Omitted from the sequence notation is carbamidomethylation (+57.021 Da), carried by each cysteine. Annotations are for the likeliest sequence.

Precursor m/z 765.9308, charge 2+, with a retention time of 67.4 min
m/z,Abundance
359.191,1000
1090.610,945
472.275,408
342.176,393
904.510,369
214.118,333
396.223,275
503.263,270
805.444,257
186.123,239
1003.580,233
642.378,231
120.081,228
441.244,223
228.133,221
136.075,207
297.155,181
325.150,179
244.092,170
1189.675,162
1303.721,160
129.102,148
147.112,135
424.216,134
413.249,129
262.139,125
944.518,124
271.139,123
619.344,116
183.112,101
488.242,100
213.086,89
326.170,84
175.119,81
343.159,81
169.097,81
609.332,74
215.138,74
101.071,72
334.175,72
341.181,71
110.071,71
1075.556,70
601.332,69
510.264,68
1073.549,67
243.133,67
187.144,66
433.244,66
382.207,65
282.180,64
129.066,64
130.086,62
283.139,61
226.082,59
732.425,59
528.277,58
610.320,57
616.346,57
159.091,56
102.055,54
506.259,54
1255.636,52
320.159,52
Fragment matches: 147.11 y1 | 262.14 y2 | 359.19 y3 | 472.28 y4 | 642.38 y6 | 805.44 y7 | 904.51 y8 | 1003.58 y9 | 1090.61 y10 | 1189.68 y11 | 1303.72 y12 | 129.07 b2 | 228.13 b3 | 342.18 b4 | 441.24 b5 | 528.28 b6 | 129.10 y1-H2O | 130.09 y1-NH3 | 341.18 y3-H2O | 325.15 b4-NH3 | 424.22 b5-NH3 | 510.26 b6-H2O | 609.33 b7-H2O | 610.32 b7-NH3 | 101.07 a2 | 413.25 a5 | 186.12 int(VN-CO) | 213.09 int(PD) | 214.12 int(VN) | 271.14 int(GVN) | 320.16 int(VYG) | 326.17 int(LPD) | 334.18 int(YGI) | 433.24 int(VYGI) | 136.08 imm. Y
ID: AGVNVSVVYGILPDK (near certain)
Modifications: none | Monoisotopic mass: 1529.8453 Da | Precursor mass error: +1.1 ppm | Backbone bonds with an ion: 12 of 14 | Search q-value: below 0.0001 | Protein: coproporphyrinogen oxidase (LOC116291989, A0A6P8HGW6) | Order not fixed by the main ion series: A1-G2, G10-I11
Likely interfering peptide: ENVLMTNILPCVK, charge 2, m/z 765.91; its peaks: 244.09 b2 | 343.16 b3 | 503.26 y4 | 616.35 y5 | 944.52 y8 | 1075.56 y9

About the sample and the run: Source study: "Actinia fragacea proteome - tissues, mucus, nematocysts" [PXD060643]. Organism(s): Actinia fragacea. Recorded for this sample: material: nematocysts; extract: SDT buffer protein extract, trypsin digest. Peptides were generated by digestion with trypsin. The measurements were made on Q Exactive HF.